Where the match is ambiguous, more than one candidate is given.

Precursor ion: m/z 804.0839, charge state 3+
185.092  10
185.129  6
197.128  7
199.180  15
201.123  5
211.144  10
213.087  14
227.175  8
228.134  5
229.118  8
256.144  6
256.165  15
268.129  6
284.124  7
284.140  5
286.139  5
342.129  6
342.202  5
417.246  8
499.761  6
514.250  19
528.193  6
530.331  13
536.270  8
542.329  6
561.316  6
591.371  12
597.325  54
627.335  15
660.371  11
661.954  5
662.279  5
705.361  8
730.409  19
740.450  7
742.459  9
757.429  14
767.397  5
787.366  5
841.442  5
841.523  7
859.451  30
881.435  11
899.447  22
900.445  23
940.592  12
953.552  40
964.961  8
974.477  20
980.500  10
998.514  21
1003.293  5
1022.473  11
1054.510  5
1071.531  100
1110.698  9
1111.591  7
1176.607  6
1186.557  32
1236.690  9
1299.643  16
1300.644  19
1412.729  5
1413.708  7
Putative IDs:
* PSTVELGTNVLIDPDEAEILER [0.99]
Elemental formula: C104H172N26O39
Calculated mass: 2409.2275 Da
Matched intensity: 60%
Bonds covered: 14 of 21
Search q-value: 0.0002
Species: Chlorobaculum tepidum
Peaks accounted for:
m/z 417.246: y3
m/z 530.331: y4
m/z 730.409: y6
m/z 859.451: y7
m/z 974.477: y8
m/z 1071.531: y9
m/z 536.270: y9 2+
m/z 1186.557: y10
m/z 1299.643: y11
m/z 1412.729: y12
m/z 185.092: b2
m/z 286.139: b3
m/z 514.250: b5
m/z 627.335: b6
m/z 899.447: b9
m/z 998.514: b10
m/z 1111.591: b11
m/z 841.442: y7-H2O
m/z 1054.510: y9-NH3
m/z 268.129: b3-H2O
m/z 767.397: b8-H2O
m/z 881.435: b9-H2O
m/z 980.500: b10-H2O
m/z 199.180: int LI-CO
m/z 201.123: int TV
m/z 213.087: int DP
m/z 227.175: int LI
m/z 229.118: int VE
m/z 342.129: int PDE
m/z 342.202: int VEL
m/z 900.445: b9 M+1
m/z 1300.644: y11 M+1

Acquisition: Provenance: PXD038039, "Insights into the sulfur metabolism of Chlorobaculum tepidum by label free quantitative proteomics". The analysed material came from Chlorobaculum tepidum TLS. Conditions of this sample: material: whole cell lysate; time: 20 hours post incubation. Proteins were digested with trypsin. The fragmentation method was HCD.